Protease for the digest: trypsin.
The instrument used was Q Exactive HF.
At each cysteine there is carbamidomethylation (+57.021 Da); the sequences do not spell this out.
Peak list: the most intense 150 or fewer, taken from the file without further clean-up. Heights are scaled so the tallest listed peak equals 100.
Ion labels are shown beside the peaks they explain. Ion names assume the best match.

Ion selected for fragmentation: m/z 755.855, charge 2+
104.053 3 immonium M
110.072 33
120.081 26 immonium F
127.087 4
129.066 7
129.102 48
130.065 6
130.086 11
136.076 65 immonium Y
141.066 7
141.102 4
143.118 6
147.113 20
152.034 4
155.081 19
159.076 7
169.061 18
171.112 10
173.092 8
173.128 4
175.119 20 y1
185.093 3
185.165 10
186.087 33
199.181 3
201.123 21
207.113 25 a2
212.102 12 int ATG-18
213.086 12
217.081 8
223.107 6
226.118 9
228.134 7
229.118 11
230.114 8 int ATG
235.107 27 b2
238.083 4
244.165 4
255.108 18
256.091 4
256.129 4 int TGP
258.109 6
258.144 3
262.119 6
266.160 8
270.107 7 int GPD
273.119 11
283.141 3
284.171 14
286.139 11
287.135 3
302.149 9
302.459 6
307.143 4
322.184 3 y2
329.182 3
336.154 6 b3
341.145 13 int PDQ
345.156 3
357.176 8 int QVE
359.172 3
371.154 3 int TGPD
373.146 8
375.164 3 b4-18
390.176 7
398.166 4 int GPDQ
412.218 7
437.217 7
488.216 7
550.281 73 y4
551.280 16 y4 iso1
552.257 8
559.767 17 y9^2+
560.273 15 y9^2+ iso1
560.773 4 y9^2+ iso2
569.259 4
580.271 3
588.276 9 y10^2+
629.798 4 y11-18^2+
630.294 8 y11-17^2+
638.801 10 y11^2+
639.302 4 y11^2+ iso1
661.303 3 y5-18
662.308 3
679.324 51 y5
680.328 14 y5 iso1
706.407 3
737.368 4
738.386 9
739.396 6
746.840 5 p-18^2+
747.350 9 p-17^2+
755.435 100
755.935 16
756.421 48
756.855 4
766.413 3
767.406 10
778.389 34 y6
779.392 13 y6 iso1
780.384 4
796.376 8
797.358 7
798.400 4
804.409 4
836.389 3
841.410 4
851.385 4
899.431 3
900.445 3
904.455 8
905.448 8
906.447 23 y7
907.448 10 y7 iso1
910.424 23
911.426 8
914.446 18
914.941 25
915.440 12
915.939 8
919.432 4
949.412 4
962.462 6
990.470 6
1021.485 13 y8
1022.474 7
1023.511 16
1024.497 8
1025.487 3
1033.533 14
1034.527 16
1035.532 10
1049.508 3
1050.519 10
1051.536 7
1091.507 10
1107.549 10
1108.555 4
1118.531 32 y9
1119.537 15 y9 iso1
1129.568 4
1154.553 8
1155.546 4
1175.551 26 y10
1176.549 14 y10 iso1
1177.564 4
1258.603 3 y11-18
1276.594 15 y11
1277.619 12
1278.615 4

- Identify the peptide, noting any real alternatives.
  YATGPDQVEPMFR
Certainty: 99%
Other possibilities: none in contention

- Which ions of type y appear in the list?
  y1, y2, y4, y5, y6, y7, y8, y9, y10 and y11.